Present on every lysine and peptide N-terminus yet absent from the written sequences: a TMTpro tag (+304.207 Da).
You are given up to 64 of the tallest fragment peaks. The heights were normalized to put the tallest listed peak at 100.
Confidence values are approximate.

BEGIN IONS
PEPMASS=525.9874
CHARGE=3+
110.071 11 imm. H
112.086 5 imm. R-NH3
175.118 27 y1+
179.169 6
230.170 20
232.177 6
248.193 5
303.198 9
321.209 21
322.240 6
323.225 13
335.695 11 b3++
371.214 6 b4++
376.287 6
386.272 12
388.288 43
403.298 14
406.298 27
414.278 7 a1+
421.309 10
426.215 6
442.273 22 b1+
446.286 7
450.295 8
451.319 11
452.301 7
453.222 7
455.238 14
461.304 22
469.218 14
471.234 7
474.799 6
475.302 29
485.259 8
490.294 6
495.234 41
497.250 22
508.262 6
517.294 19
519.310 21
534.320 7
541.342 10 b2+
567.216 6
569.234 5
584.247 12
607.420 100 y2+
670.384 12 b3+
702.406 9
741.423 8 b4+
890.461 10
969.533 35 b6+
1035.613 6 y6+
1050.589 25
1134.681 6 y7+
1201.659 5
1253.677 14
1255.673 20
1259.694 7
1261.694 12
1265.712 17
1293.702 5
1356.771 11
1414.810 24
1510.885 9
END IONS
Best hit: HVEAIDKR
Conf.: high
Modifications: only the fixed ones | Molecular formula: C57[13C]14H120N16[15N]4O19 | Calculated monoisotopic mass: 1574.9390 Da | Matched intensity: 29% | Bond coverage: 6 of 7 | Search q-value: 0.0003 | Organism: Mus musculus

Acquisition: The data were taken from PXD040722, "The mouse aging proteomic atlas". Sampled organism(s): Mus musculus. Sample conditions: strain: C57BL/6J; genotype: wild type; mixed in run: ages 6, 15, 24 and 30 months. The sample was digested using trypsin. The instrument in this experiment was Orbitrap Fusion Lumos.